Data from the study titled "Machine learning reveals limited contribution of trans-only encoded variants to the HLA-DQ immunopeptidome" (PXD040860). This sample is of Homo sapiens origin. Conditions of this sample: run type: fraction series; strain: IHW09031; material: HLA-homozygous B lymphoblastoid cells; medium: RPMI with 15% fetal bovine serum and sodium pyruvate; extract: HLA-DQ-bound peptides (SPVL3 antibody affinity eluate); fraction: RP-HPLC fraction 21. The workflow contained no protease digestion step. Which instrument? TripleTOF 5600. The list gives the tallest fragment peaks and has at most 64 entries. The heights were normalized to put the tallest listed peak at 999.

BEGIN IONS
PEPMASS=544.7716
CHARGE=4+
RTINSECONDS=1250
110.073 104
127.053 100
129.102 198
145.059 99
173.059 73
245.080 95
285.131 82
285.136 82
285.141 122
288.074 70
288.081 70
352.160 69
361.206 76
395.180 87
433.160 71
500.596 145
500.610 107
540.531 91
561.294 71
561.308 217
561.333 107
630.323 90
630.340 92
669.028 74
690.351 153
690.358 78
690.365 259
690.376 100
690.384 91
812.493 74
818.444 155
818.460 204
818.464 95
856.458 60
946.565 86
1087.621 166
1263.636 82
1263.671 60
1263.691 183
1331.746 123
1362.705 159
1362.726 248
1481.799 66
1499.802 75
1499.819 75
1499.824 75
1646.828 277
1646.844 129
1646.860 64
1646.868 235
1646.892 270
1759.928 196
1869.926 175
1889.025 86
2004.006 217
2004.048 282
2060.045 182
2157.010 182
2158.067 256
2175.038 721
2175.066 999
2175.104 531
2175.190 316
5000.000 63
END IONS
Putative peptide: DGDEIFHVDMAKKETVWR (99%)
PTMs: none | Theoretical neutral mass: 2175.0419 Da | Backbone bonds with an ion: 12 of 17 | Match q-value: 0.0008 | Protein's organism: Homo sapiens | Measured neutral mass: 2175.057 Da | Stretches of unproven order: D1-G2, D9-A11, T15-V16, W17-R18
Explained peaks: {"110.073": "immonium H", "145.059": "a2+", "173.059": "b2+", "288.081": "b3+", "352.160": "HVD internal", "361.206": "y2+", "500.596": "y12+++", "540.531": "precursor-NH3++++", "561.308": "y4+", "630.323": "y15+++", "690.358": "y5+", "818.444": "y6+", "946.565": "y7+", "1263.636": "y10+", "1362.726": "y11+", "1481.799": "y12-H2O+", "1499.802": "y12+", "1646.844": "y13+", "1759.928": "y14+", "1889.025": "y15+", "2004.006": "y16+"}